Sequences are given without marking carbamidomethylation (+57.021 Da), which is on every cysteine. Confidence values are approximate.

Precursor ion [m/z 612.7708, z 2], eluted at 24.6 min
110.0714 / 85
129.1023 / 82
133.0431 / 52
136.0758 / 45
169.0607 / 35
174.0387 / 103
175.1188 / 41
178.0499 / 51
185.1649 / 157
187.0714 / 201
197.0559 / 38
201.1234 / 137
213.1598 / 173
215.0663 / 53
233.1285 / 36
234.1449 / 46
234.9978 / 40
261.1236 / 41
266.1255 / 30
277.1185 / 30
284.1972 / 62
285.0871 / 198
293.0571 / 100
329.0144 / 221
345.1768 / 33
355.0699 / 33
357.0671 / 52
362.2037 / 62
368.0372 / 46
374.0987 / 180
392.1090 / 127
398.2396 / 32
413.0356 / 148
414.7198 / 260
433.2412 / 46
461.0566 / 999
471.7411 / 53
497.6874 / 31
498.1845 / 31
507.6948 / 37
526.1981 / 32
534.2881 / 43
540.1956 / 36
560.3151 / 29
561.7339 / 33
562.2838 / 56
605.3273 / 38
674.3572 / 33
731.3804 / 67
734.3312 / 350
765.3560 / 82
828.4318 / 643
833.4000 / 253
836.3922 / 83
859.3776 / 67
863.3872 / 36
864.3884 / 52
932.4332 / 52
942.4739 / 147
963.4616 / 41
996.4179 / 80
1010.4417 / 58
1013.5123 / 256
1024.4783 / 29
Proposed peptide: DICACAATGTGK (highly likely, 90%)
Molecular formula: C47H81N15O19S2; Monoisotopic mass: 1223.5275 Da; Protein: Probable ATP-dependent RNA helicase DDX27 (Ddx27, Q921N6); Location: 223-234; Precursor neutral mass: 1223.527 Da; Residues the ladder does not order: D1-I2, A7-T8, G9-K12
Peak identities:
201.1234 a2
836.3922 y9
129.1023 y1-18
765.3560 y8
996.4179 y10
362.2037 y4
133.0431 imm(C(cam))
534.2881 y6
605.3273 y7
345.1768 y4-17
Further peaks fit a co-eluting peptide: VLANPGNSQVAR, 2+, precursor 613.33. Ions: y1 175.1188, b2 213.1598, b3 284.1972, b4 398.2396, y5 560.3151, y6 674.3572, y7 731.3804, y8 828.4318, y9 942.4739, y10 1013.5123

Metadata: The sample originates from Mus musculus. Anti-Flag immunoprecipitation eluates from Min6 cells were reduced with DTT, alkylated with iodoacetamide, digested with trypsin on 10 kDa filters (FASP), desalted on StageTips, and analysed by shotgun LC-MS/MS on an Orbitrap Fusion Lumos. Experimental condition: strain: Min6; material: pancreatic beta cell line cells; treatment: anti-Flag pull-down; extract: Flag immunoprecipitation eluate. Cleaved with trypsin. These are HCD spectra acquired on Orbitrap Fusion Lumos.